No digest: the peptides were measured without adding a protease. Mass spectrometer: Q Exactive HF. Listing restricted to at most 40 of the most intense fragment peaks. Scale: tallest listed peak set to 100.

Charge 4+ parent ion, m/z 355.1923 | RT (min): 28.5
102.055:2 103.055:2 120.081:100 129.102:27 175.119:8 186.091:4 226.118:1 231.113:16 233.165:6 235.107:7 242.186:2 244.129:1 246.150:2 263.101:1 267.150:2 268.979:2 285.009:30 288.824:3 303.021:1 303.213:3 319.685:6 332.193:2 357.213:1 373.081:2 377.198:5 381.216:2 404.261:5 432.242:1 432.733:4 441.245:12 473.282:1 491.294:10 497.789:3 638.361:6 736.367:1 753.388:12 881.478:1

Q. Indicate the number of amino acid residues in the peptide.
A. Residue count: 11.

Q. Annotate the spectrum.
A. 175.119 y1, 303.213 y2, 404.261 y3, 491.294 y4, 246.150 y4 2+, 638.361 y5, 319.685 y5 2+, 753.388 y6, 377.198 y6 2+, 881.478 y7, 441.245 y7 2+, 497.789 y8 2+, 332.193 y8 3+, 381.216 y9 3+, 473.282 y4-H2O, 736.367 y6-NH3, 432.242 y7-H2O 2+, 432.733 y7-NH3 2+, 102.055 a1, 235.107 internal FS, 242.186 internal LK, 244.129 internal KD, 263.101 internal DF, 357.213 internal LKD, 120.081 imm. F

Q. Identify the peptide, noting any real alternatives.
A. EFFLKDFSTKR
P(correct): 99%

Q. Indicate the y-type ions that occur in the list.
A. y1, y2, y3, y4, y5, y6, y7, y8 and y9.

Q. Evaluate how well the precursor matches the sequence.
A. m/z calculated: 355.1923. Resulting error: 0.0 ppm.